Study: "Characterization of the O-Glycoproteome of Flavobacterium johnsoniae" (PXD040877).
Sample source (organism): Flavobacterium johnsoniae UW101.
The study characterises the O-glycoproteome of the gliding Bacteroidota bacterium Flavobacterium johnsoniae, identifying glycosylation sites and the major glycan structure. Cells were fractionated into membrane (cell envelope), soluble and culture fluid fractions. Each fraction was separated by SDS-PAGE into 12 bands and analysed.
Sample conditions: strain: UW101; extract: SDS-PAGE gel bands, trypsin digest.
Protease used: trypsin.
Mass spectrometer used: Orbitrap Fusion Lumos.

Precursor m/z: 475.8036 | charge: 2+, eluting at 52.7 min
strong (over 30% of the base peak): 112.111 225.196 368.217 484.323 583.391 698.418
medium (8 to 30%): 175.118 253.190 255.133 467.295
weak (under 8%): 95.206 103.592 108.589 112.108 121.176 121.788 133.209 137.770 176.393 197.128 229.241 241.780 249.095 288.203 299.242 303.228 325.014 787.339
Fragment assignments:
* 175.118 = y1
* 288.203 = y2
* 484.323 = y4
* 583.391 = y5
* 698.418 = y6
* 253.190 = b2
* 368.217 = b3
* 112.111 = a1
* 225.196 = a2
* 197.128 = VP internal
Likeliest peptide: [+26.0157]-LLDVPVIR - strong, 90%
Modified residues: an acetaldehyde adduct on the N-terminus
Monoisotopic mass: 949.5961 Da
Mass error: -3.6 ppm
Explained intensity: 79%
Protein match: ribonucleoside-diphosphate reductase (Fjoh_4066, A5FCJ5)